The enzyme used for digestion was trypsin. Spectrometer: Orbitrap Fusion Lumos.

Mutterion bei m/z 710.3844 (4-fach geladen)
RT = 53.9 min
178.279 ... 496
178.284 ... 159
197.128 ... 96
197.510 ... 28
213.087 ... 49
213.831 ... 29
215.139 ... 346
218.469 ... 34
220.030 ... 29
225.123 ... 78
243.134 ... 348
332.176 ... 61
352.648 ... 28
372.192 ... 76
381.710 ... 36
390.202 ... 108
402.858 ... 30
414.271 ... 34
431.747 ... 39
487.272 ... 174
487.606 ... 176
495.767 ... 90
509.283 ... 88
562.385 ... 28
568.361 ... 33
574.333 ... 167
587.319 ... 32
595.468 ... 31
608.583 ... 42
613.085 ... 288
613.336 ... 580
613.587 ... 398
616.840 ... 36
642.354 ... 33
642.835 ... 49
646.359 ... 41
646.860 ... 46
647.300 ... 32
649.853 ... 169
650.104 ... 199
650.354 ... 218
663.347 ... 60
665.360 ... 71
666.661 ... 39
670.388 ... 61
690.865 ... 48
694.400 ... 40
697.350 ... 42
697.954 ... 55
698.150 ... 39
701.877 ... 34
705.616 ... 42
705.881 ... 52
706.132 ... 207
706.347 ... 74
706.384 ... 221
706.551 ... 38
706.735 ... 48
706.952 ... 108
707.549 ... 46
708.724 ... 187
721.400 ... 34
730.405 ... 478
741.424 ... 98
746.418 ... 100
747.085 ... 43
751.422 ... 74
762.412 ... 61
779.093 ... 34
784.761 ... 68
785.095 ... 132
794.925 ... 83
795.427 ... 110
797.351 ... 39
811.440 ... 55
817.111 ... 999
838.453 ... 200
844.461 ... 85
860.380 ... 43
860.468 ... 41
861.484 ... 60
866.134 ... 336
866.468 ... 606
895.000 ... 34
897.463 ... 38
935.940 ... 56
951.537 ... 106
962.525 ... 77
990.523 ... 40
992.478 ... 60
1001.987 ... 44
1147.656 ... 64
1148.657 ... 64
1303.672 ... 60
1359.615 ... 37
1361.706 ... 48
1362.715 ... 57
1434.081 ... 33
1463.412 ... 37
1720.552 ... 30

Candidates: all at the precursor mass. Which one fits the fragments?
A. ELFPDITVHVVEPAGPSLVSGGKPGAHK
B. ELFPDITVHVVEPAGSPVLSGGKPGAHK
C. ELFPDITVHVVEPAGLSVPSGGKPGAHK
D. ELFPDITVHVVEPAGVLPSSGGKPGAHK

(B)
How many b and y ions match? 17 for A, 20 for B, 17 for C and 17 for D.

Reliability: 99%
Fragment annotation: 509.283: y5, 694.400: y7, 751.422: y8, 838.453: y9, 951.537: y10, 1147.656: y12, 574.333: y12^2, 646.359: y14^2, 730.405: y16^2, 487.272: y16^3, 794.925: y17^2, 844.461: y18^2, 962.525: y20^2, 708.724: y22^3, 746.418: y23^3, 784.761: y24^3, 817.111: y25^3, 613.085: y25^4, 866.134: y26^3, 649.853: y26^4, 243.134: b2, 390.202: b3, 721.400: y16-H2O^2, 225.123: b2-H2O, 372.192: b3-H2O, 697.350: b6-H2O, 897.463: b8-H2O, 616.840: b11-H2O^2, 1361.706: b12-H2O, 215.139: a2, 705.881: p-H2O^4, 706.132: p-NH3^4, 197.128: int. PV, 213.087: int. PD, 663.347: int. PDITVH, 487.606: y16^3 13C, 613.336: y25^4 13C, 613.587: y25^4 13C2, 646.860: y14^2 13C, 650.104: y26^4 13C, 650.354: y26^4 13C2, 706.384: p-NH3^4 13C, 785.095: y24^3 13C, 795.427: y17^2 13C, 866.468: y26^3 13C, 1148.657: y12 13C, 1362.715: b12-H2O 13C